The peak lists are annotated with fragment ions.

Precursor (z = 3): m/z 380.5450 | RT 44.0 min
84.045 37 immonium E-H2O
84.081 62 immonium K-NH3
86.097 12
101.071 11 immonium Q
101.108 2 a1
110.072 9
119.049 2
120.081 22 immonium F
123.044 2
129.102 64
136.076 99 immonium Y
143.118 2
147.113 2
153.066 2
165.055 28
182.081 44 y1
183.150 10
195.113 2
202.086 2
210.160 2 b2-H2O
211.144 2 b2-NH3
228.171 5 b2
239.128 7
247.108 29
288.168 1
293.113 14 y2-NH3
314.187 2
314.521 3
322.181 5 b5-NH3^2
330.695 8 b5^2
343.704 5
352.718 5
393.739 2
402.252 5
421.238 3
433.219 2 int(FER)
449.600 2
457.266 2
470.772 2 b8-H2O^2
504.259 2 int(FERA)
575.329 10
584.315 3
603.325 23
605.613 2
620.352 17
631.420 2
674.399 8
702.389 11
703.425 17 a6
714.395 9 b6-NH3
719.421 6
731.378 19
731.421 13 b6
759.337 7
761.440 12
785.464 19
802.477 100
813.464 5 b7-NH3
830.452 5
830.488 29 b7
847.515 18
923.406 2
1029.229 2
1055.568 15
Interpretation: KVFERAVQY
Reliability: 0.99
PTMs: none
Chemical formula: C53H82N14O14
Bonds covered: 5 of 8
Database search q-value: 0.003
Species: Homo sapiens
Order taken from the database: K1-V2, F3-R5

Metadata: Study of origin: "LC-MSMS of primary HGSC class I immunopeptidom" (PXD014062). Sample origin: Homo sapiens. Experimental condition: material: ovarian tumor tissue; clinical group: high-grade serous ovarian carcinoma; extract: MHC class I immunoprecipitated peptides (W6/32). No protease step here; the peptides were measured undigested. The mass spectrometer was Q Exactive HF.